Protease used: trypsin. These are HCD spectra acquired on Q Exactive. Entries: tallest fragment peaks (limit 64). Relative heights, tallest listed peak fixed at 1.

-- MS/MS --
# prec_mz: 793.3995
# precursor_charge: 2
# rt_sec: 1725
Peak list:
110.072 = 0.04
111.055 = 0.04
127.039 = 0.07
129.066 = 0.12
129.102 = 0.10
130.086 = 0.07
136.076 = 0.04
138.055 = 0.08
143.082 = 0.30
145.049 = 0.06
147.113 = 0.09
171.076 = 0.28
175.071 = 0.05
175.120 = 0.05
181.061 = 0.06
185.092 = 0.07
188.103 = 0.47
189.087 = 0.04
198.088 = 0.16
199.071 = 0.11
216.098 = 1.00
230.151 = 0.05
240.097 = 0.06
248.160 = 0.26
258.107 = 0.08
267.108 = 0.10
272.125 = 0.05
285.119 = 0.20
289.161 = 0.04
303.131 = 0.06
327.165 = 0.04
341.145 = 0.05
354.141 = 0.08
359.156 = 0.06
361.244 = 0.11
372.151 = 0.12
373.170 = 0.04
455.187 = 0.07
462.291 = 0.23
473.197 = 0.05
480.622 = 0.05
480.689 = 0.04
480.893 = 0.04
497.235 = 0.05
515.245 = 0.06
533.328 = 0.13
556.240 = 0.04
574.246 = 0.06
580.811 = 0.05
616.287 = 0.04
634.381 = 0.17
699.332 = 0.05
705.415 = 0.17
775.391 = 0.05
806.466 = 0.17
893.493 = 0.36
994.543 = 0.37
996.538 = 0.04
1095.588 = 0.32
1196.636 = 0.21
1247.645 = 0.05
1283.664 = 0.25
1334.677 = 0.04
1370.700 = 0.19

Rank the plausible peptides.
NTSSTTTSTATATITK (prob. 99%)

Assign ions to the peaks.
129.102 y1-H2O
130.086 y1-NH3
147.113 y1
171.076 TS-H2O internal
175.071 SS internal
188.103 a2
189.087 TS internal
198.088 b2-H2O
199.071 b2-NH3
216.098 b2
230.151 y2-H2O
248.160 y2
285.119 b3-H2O
303.131 b3
361.244 y3
372.151 b4-H2O
462.291 y4
473.197 b5-H2O
533.328 y5
574.246 b6-H2O
634.381 y6
705.415 y7
806.466 y8
893.493 y9
994.543 y10
1095.588 y11
1196.636 y12
1283.664 y13
1370.700 y14

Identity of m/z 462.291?
m/z 462.291 is y4: the last 4 residues (TITK), charge 1+.

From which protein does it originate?
205 kDa microtubule-associated protein (Map205, P23226), residues 1026 to 1041.

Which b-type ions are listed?
b2 and b3.

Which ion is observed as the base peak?
The ion b2 gives the peak at m/z 216.098; it corresponds to the first 2 residues (NT), charge 1+.